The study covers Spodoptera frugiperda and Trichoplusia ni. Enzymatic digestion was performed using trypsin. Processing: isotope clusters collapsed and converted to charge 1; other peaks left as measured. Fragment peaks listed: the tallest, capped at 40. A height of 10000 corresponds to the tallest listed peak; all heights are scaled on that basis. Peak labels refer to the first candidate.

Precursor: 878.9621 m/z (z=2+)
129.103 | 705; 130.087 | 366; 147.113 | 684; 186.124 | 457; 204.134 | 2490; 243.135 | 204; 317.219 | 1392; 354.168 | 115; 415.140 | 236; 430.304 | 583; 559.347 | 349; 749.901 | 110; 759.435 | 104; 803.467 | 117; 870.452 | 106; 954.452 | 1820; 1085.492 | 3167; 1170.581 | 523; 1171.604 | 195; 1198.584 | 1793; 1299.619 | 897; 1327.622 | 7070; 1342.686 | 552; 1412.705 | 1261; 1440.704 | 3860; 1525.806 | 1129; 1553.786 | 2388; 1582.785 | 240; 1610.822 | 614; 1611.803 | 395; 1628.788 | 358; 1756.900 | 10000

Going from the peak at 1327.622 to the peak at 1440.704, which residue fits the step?
Measured gap 113.082 versus residue mass 113.084: a match to leucine or isoleucine (L/I).

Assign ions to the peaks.
- 147.113: y1
- 204.134: y2
- 317.219: y3
- 430.304: y4
- 559.347: y5
- 803.467: y7
- 354.168: b3
- 954.452: b8
- 1085.492: b9
- 1198.584: b10
- 1327.622: b11
- 1440.704: b12
- 1553.786: b13
- 1610.822: b14
- 129.103: y1-H2O
- 130.087: y1-NH3
- 186.124: y2-H2O
- 1170.581: a10
- 1299.619: a11
- 1412.705: a12
- 870.452: precursor-NH3++
- 243.135: int EI

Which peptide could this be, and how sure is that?
(pyro)-QEILSREDMIELLGK
How sure: high, 99%
Competing matches: none

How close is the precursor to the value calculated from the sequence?
Against the calculated m/z of 878.9611, the error is +1.1 ppm.

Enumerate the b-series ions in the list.
b3, b8, b9, b10, b11, b12, b13 and b14.

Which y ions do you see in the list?
y1, y2, y3, y4, y5 and y7.

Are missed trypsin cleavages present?
1: after R6.